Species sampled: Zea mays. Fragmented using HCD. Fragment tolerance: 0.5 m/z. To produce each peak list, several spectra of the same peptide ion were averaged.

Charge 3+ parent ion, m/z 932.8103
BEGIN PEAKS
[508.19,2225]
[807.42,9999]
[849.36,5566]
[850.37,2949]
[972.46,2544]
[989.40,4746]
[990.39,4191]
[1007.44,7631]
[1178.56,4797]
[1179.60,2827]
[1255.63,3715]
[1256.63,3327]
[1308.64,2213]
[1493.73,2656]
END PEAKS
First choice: QEHLNGAVGTPTVGQEEEIIGPGPAPAK (confidence 60%)
Peak annotations:
* 508.19 = b_4
* 807.42 = y_9
* 849.36 = b_8
* 850.37 = b_8 13C
* 989.40 = b_10-H2O
* 1007.44 = b_10
* 1178.56 = y_12
* 1179.60 = y_12 13C